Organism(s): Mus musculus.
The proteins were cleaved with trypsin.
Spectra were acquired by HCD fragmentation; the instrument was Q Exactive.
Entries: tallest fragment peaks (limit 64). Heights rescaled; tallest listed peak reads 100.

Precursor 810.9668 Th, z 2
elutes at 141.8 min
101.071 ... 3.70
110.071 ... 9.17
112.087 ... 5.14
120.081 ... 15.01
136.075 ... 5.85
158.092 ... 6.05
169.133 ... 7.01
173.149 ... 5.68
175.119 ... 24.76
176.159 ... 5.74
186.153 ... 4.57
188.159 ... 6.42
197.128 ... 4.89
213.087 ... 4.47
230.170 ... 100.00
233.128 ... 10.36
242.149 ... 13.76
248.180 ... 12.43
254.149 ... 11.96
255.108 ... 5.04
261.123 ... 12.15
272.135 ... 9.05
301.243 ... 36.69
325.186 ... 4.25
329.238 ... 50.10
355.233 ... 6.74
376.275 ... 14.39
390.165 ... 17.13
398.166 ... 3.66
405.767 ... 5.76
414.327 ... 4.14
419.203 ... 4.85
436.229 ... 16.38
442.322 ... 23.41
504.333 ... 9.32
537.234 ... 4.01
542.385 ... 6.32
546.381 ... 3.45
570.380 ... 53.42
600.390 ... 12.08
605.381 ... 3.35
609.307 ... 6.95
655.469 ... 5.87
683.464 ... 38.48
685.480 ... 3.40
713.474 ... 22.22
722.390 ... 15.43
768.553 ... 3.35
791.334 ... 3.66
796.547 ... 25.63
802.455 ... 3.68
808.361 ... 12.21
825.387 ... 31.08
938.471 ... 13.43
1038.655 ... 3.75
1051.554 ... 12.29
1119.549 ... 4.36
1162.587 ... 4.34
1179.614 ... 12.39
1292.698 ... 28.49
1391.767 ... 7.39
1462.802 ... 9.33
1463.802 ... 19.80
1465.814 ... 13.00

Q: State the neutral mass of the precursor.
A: First m/z − 1.00728, then × 2: 1619.919 Da.

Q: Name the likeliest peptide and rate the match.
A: [+229.1629]-VLQIIPYEFNR
ID confidence: 99%

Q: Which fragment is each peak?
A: 175.12 -> y1; 436.23 -> y3; 825.39 -> y6; 938.47 -> y7; 1051.55 -> y8; 1179.61 -> y9; 1292.70 -> y10; 329.24 -> b1; 442.32 -> b2; 570.38 -> b3; 683.46 -> b4; 796.55 -> b5; 158.09 -> y1-17; 272.14 -> y2-17; 419.20 -> y3-17; 808.36 -> y6-17; 1162.59 -> y9-17; 1038.66 -> b7-18; 301.24 -> a1; 414.33 -> a2; 542.39 -> a3; 655.47 -> a4; 768.55 -> a5; 802.46 -> prec-17^2; 233.13 -> internal PY-28; 242.15 -> internal LQ; 261.12 -> internal PY; 355.23 -> internal LQI; 390.17 -> internal PYE; 537.23 -> internal PYEF; 101.07 -> immonium Q; 112.09 -> immonium R-17; 120.08 -> immonium F; 136.08 -> immonium Y; 230.17 -> intact tag
Probably mixed in: [+229.1629]-ISLGLPVGAVINC[+57.0215]ADNTGAK[+229.1629], charge 3, m/z 810.12; its peaks: 376.28 -> y1; 504.33 -> y3; 600.39 -> b4; 605.38 -> y4; 713.47 -> b5